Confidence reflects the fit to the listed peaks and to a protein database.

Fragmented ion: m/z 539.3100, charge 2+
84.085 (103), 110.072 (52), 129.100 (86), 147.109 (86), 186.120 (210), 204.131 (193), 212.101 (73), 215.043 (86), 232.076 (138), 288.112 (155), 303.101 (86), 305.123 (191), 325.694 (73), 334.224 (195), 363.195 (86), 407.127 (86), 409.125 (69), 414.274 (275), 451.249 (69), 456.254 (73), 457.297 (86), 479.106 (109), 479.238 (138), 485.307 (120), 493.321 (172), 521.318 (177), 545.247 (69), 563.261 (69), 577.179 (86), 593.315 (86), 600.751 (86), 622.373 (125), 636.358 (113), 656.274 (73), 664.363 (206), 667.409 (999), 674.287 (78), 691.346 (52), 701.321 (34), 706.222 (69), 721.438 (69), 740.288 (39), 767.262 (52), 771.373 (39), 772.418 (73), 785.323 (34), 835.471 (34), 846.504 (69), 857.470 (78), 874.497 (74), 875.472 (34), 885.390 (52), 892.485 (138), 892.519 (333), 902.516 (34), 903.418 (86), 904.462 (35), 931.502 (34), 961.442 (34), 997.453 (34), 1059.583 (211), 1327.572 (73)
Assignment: [+57.0215]-KGNVHAPIGK
Probability: 55%
Next best: K[+57.0215]GNVHAPIGK 35%
Positional isomers that this scan does not fully resolve.
Protein: Large ribosomal subunit protein uL1 (rplA, P56029)
Protein positions: 169-178
Taxon: Helicobacter pylori
Matched peaks for the first candidate: 110.072 imm(H), 129.100 y1-H2O, 186.120 b1, 204.131 y2, 414.274 y4, 456.254 b4, 485.307 y5, 593.315 b5, 622.373 y6, 636.358 a6, 664.363 b6, 721.438 y7, 835.471 y8, 857.470 b8-NH3, 874.497 b8, 875.472 y9-NH3, 892.485 y9, 931.502 b9

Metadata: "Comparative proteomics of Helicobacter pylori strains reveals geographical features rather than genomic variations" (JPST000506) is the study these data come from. The sample: organism: Helicobacter pylori. Protease used: trypsin.